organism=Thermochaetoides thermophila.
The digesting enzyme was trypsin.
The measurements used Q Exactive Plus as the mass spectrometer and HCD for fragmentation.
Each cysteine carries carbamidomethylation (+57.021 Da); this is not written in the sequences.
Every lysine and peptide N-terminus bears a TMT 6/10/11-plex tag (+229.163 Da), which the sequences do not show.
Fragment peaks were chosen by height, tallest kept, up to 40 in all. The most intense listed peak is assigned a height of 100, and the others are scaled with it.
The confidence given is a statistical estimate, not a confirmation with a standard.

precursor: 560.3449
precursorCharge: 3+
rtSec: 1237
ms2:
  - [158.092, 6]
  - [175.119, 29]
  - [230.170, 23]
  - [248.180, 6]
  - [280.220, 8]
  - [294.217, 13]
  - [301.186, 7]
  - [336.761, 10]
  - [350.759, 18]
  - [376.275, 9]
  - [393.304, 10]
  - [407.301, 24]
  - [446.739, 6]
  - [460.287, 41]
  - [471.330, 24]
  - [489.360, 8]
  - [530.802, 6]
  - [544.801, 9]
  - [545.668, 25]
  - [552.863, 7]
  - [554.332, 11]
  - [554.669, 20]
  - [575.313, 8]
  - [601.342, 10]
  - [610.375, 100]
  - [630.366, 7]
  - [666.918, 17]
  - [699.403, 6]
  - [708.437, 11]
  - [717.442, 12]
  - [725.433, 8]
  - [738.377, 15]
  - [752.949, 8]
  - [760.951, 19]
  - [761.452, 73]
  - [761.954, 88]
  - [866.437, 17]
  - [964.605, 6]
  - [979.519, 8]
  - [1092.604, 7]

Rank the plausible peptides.
  KLLQYDITAR: 99%

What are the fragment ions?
[(158.092, "y1-NH3+"), (175.119, "y1+"), (230.170, "whole tag"), (294.217, "b1++"), (350.759, "b2++"), (407.301, "b3++"), (460.287, "y4+"), (471.330, "b4++"), (552.863, "b5++"), (554.669, "parent-NH3+++"), (575.313, "y5+"), (610.375, "b6++"), (666.918, "b7++"), (708.437, "b8-H2O++"), (717.442, "b8++"), (738.377, "y6+"), (866.437, "y7+"), (979.519, "y8+"), (1092.604, "y9+")]

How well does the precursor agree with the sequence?
m/z (calc) = 560.3467; error = -3.3 ppm.